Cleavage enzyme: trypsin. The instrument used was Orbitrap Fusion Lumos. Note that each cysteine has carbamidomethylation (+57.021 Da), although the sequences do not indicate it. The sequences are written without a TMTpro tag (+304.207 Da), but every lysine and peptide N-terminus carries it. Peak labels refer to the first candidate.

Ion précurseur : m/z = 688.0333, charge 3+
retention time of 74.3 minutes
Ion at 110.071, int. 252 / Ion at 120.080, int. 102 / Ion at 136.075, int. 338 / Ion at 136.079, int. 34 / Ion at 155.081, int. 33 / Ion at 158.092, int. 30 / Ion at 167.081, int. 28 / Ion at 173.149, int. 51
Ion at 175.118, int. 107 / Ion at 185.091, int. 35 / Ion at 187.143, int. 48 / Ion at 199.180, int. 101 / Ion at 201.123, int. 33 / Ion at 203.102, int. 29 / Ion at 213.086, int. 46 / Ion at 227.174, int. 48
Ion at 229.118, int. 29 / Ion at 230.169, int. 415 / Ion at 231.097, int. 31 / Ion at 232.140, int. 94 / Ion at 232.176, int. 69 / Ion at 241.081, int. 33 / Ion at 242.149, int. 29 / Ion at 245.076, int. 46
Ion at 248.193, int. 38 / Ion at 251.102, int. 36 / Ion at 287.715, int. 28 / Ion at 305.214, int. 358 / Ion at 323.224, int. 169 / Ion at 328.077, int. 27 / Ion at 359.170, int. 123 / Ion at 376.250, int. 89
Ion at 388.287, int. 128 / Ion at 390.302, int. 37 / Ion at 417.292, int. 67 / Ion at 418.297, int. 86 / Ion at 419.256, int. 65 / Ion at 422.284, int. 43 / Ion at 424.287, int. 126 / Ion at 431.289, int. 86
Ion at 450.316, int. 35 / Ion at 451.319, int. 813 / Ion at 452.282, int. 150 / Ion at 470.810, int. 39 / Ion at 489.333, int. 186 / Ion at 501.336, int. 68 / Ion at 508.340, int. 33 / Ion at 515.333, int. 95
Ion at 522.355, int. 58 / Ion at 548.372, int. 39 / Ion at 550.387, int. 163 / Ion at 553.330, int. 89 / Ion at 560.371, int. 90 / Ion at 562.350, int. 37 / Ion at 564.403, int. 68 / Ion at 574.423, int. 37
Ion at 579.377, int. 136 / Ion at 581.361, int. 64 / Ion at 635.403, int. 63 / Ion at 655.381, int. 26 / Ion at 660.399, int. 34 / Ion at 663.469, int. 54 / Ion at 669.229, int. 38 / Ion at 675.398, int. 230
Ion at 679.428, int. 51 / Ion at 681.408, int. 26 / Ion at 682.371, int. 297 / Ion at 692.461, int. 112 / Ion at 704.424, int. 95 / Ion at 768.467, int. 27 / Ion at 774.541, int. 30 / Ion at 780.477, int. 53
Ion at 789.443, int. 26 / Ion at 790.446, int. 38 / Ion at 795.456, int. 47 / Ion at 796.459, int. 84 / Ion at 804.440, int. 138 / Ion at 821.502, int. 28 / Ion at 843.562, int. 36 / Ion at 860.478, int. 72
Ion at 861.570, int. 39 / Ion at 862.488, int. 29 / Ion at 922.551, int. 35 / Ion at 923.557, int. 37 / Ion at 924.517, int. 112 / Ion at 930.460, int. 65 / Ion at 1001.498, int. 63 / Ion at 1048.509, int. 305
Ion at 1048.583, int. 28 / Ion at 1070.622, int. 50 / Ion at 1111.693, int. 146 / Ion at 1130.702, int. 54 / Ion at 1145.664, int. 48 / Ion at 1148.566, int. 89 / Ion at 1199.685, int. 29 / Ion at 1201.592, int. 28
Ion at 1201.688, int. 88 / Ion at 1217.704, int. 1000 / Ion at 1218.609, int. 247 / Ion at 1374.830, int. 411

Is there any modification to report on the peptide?
Nope.

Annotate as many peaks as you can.
y1 +K = 451.319, y2 +V = 550.387, y3 +E = 679.428, y4 +T = 780.477, b1 +A = 376.250, b2 +I = 489.333, b3 +A = 560.371, b4 +D = 675.398, b5 +E = 804.440, b7 +ED = 1048.509, Imm-Y = 136.075, cleaved tag = 305.214

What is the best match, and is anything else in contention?
- AIADEEDYATEVK, near certain, 99%

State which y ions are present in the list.
y1, y2, y3 and y4.

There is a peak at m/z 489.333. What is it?
Peak m/z 489.333 -> b2: the first 2 residues (AI), charge 1+.

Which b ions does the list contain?
b1, b2, b3, b4, b5 and b7.

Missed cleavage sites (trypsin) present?
No missed sites.